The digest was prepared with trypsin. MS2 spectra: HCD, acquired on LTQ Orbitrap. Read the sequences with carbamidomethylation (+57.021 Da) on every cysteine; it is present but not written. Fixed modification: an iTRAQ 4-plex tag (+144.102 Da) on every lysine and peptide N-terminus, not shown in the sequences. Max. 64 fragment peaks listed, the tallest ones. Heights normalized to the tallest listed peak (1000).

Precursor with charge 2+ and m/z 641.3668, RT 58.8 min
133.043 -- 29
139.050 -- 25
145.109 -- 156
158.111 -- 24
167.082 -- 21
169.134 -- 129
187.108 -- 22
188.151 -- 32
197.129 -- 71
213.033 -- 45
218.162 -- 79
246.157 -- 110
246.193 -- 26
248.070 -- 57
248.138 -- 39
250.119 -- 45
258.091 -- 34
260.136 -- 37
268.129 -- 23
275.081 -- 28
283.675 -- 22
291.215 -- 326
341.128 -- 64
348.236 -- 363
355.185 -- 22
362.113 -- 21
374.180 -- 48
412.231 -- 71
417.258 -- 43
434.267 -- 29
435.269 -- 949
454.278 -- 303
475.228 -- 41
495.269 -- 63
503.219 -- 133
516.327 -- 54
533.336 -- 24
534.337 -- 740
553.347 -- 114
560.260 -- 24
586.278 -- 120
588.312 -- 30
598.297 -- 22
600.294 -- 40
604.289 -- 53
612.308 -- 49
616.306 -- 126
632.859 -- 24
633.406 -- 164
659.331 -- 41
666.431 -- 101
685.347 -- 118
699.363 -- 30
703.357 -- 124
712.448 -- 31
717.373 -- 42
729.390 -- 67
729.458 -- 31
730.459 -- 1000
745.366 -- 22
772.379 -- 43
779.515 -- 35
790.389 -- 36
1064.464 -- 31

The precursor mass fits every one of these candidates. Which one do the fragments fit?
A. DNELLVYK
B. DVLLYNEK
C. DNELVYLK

A, sequence DNELLVYK.

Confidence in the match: secure, 99%
Assignments: [(145.11, "tag ion"), (260.14, "b1"), (291.22, "y1"), (374.18, "b2"), (454.28, "y2"), (475.23, "a3"), (503.22, "b3"), (553.35, "y3"), (588.31, "a4"), (598.30, "b4-H2O"), (616.31, "b4"), (632.86, "precursor-NH3++"), (666.43, "y4"), (729.39, "b5"), (779.52, "y5")]